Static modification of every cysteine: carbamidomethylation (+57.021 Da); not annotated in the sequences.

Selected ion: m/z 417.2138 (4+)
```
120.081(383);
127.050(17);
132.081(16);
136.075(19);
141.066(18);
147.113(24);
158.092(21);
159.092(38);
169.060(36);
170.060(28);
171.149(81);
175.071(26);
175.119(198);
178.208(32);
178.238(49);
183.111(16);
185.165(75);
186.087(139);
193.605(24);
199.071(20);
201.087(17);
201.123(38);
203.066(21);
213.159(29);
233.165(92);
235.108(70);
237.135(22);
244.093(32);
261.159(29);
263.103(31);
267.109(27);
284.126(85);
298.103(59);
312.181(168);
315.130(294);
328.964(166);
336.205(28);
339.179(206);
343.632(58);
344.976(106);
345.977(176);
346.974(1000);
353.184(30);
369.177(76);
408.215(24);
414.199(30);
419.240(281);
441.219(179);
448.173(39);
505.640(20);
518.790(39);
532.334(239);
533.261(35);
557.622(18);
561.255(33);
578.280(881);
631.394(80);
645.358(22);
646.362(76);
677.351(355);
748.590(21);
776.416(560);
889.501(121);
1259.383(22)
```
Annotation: 120.081 imm(F), 158.092 a_2+, 169.060 b_2-NH3+, 175.119 y_1+, 185.165 int(IV-CO), 186.087 b_2+, 201.123 int(VT), 213.159 int(IV), 233.165 int(FI-CO), 235.108 int(DF-CO), 237.135 int(VH), 244.093 int(NE), 261.159 int(FI), 263.103 int(DF), 267.109 int(HE), 298.103 b_3-NH3+, 312.181 y_2+, 315.130 b_3+, 336.205 int(VVH), 339.179 y_5++, 414.199 b_4+, 441.219 y_3+, 518.790 y_8++, 561.255 y_4-NH3+, 578.280 y_4+, 677.351 y_5+, 776.416 y_6+, 889.501 y_7+
Match: ANEVTDFIVVHEHR (confidence 0.99)
Modified residues: none | Precursor mass error: -0.6 ppm | Share of listed intensity explained: 58% | Order taken from the database: A1-N2, T5-D6

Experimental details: Species in the dataset: Spodoptera frugiperda and Trichoplusia ni. Experimental condition: strain: High Five; material: cells; extract: tryptic peptides, high pH reversed-phase prefractionated; method: MaxQuant Andromeda peak list, HCD FTMS. Digest: trypsin. Where isotope peaks gave a fragment's charge, it was converted to its singly charged m/z.